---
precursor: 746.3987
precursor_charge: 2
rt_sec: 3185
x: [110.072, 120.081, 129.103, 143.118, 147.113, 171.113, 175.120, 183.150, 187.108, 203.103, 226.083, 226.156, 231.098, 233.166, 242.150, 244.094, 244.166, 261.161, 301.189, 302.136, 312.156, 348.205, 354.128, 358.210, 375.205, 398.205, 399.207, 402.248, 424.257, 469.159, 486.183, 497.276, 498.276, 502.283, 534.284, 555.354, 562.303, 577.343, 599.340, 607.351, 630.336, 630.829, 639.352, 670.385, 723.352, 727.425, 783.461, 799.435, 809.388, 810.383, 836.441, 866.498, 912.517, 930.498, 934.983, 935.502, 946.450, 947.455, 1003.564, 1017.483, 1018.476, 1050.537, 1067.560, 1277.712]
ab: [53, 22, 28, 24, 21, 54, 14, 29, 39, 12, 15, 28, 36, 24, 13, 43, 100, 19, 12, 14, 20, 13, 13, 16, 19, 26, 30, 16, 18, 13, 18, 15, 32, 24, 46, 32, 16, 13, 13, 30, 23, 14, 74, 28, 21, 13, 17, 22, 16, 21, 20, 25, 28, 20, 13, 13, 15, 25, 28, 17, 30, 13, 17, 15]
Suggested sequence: DVPIHM(ox)IDLPTPK
Posterior probability: 0.99
Mods: oxidation on M6 | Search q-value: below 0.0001 | Precursor neutral mass: 1490.783 Da | Order not fixed by the main ion series: D1-V2, P10-T11
Labelled peaks: 244.166: y2, 639.352: y11^2, 110.072: Imm-H, 534.284: y9^2, 187.108: a2, 555.354: y5, 607.351: y11-CH4SO^2, 670.385: y6, 226.156: y2-H2O, 1003.564: y9-CH4SO, 129.103: y1-H2O, 866.498: y8-CH4SO, 502.283: y9-CH4SO^2, 630.336: y11-H2O^2, 723.352: internal-PIHM(ox)ID, 147.113: y1, 312.156: b3, 930.498: y8, 424.257: y4-H2O, 783.461: y7, 1067.560: y9, 562.303: b5, 1277.712: y11, 630.829: y11-NH3^2, 1050.537: b9, 348.205: internal-PIH

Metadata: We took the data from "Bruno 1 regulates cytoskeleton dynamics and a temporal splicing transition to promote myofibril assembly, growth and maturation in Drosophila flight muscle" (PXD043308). Organism: Drosophila melanogaster. Sample conditions: material: flight muscle. The protease here was trypsin. Tandem mass spectra were obtained on Q Exactive HF by means of HCD fragmentation.